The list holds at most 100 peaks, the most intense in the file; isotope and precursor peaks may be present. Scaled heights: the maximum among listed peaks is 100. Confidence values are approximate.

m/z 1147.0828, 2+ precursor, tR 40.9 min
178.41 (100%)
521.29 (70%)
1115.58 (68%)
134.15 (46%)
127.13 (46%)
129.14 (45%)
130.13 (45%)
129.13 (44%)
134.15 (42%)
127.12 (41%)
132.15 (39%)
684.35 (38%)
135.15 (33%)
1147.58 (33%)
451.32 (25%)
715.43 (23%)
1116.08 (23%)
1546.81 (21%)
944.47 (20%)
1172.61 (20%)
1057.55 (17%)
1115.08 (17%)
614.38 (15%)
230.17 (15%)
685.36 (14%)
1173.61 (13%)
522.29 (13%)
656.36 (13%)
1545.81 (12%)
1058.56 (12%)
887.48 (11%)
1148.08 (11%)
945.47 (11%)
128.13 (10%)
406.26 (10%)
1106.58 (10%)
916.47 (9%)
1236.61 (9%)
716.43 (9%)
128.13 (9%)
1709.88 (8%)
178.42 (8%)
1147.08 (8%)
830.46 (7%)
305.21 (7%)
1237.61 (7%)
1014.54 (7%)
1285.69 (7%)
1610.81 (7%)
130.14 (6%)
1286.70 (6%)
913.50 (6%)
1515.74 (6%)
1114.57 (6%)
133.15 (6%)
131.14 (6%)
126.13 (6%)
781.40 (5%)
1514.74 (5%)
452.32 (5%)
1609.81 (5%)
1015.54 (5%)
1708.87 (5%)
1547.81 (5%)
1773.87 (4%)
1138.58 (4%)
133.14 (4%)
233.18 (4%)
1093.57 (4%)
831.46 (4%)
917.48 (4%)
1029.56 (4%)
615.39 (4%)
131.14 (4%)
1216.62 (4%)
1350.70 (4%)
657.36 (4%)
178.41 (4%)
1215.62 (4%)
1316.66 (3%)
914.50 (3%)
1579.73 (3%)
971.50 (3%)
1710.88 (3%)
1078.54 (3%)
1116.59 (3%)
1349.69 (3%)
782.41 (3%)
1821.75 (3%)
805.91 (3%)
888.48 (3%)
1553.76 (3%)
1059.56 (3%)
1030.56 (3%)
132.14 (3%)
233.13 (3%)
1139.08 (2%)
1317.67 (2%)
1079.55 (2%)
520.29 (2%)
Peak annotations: 451.32 y1, 614.38 y2, 715.43 y3, 830.46 y4, 1078.54 y6, 1236.61 y8, 1349.69 y9, 1609.81 y11, 406.26 b1, 521.29 b2, 684.35 b3, 781.40 b4, 944.47 b5, 1057.55 b6, 1114.57 b7, 1215.62 b8, 1316.66 b9, 913.50 y5-CH4SO, 1014.54 y6-CH4SO, 1115.58 y7-CH4SO, 1172.61 y8-CH4SO, 1285.69 y9-CH4SO, 1545.81 y11-CH4SO, 1708.87 y12-CH4SO, 1514.74 b11-CH4SO, 656.36 a3, 916.47 a5, 1029.56 a6, 1115.08 prec-CH4SO++, 1147.08 prec++, 305.21 cleaved tag, 126.13 reporter ion, 127.12 reporter ion, 127.13 reporter ion, 128.13 reporter ion, 128.13 reporter ion, 129.13 reporter ion, 129.14 reporter ion, 130.13 reporter ion, 130.14 reporter ion, 131.14 reporter ion, 131.14 reporter ion, 132.14 reporter ion, 132.15 reporter ion, 133.14 reporter ion, 133.15 reporter ion, 134.15 reporter ion, 134.15 reporter ion, 135.15 reporter ion, 452.32 y1 13C, 522.29 b2 13C, 615.39 y2 13C, 657.36 a3 13C, 685.36 b3 13C, 716.43 y3 13C, 782.41 b4 13C, 831.46 y4 13C, 914.50 y5-CH4SO 13C, 917.48 a5 13C, 945.47 b5 13C, 1015.54 y6-CH4SO 13C, 1030.56 a6 13C, 1058.56 b6 13C, 1059.56 b6 13C2, 1079.55 y6 13C, 1116.59 y7-CH4SO 13C, 1173.61 y8-CH4SO 13C, 1216.62 b8 13C, 1237.61 y8 13C, 1286.70 y9-CH4SO 13C, 1317.67 b9 13C, 1350.70 y9 13C, 1515.74 b11-CH4SO 13C, 1546.81 y11-CH4SO 13C, 1547.81 y11-CH4SO 13C2, 1610.81 y11 13C, 1709.88 y12-CH4SO 13C, 1710.88 y12-CH4SO 13C2
Possible peptides:
#1 [TMTpro]-TDYPYLGTTM[Oxidation]DTYK[TMTpro], confident
Modified residues: a TMTpro tag on the N-terminus, oxidation on M10 and a TMTpro tag on K14
Chemical formula: C91[13C]14H159N17[15N]4O33S
Monoisotopic mass: 2292.1481 Da
Precursor error: +1.3 ppm
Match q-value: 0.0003
Source protein: Transferrin receptor protein 1 (TFRC, P02786)
Protein positions: 561-574
Organism: Homo sapiens
Measured neutral mass: 2292.151 Da
Peptide ends: one end was not made by the enzyme

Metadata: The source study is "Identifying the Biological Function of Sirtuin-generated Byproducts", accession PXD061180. Sample organism: Homo sapiens. The sample: strain: HCT116; material: cell lysate; extract: soluble fraction after 48-58 °C heat gradient; multiplexed treatments: water control, O-acetyl-ADP-ribose, ADP-ribose, nicotinamide, NAD, AMP (1 mM each). Proteins were proteolysed with trypsin. Acquired on Orbitrap Fusion Lumos with HCD.